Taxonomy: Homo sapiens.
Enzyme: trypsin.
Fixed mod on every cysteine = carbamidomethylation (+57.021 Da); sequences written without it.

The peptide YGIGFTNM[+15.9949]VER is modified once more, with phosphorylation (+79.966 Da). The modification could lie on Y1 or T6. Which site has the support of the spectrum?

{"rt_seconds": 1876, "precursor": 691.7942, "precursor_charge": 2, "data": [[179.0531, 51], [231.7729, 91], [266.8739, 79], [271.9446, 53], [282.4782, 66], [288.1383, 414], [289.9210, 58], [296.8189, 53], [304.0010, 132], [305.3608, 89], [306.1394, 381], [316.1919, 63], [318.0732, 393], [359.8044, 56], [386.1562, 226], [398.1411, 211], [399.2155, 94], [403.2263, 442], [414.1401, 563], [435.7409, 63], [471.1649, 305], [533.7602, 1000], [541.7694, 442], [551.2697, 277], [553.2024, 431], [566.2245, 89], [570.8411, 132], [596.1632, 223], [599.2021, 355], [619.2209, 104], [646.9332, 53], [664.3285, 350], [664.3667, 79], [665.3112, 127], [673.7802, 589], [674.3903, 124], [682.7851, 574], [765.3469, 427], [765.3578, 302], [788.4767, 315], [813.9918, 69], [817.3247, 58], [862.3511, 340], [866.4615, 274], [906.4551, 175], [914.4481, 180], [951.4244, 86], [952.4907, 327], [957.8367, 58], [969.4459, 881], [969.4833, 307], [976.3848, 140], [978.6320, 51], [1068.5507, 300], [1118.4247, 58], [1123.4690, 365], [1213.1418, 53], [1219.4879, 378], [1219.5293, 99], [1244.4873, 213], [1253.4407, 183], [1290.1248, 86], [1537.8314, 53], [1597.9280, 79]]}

The peptide is Y[+79.9663]GIGFTNM[+15.9949]VER, with the modification on Y1. b3 at 414.1401, y9++ at 541.7694 and y8 at 969.4459 will fit Y1 but will not fit T6.

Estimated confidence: high
Marked peaks: 969.4459 (y8), 682.7851 (p-H2O++), 414.1401 (b3), 403.2263 (y3), 541.7694 (y9++), 471.1649 (b4), 765.3578 (y6)